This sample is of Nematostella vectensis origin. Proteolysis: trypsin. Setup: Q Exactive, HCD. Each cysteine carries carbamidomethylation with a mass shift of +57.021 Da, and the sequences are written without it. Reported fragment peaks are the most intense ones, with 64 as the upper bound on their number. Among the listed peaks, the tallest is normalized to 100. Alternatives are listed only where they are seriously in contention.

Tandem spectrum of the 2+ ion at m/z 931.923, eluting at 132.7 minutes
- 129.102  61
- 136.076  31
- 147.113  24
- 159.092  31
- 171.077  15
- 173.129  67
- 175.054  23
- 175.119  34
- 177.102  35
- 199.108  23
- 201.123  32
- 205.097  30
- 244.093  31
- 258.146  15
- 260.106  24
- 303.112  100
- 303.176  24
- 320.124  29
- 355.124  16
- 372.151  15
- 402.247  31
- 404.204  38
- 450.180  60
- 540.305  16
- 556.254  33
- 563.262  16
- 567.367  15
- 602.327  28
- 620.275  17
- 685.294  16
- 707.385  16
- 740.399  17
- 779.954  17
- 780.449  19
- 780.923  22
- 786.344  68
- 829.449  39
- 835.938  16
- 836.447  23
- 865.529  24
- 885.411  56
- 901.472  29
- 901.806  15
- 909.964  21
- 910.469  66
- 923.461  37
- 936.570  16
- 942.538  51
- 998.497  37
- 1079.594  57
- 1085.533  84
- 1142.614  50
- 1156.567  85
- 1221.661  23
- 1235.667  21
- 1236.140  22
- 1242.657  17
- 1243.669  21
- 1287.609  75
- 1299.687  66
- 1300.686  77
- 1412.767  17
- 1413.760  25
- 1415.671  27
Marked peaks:
- y10, 1156.567
- y9, 1085.533
- y11, 1287.609
- y6, 786.344
- y7, 885.411
- y8, 998.497
- a2, 177.102
- y1, 175.119
- y4, 556.254
- Imm-Y, 136.076
- b2, 205.097
- b3, 320.124
- y12, 1415.671
- y5, 685.294
- DQQ internal, 372.151
Rank 1: GFDQQMASLVTEYMSR [0.99]
Bonds covered: 12 of 15; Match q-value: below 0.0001; From protein: thioredoxin-disulfide reductase (NADPH) (NEMVEDRAFT_v1g88954, A7RPR5); Position in protein: 216-231; Order not fixed by the main ion series: G1-F2, Y13-S15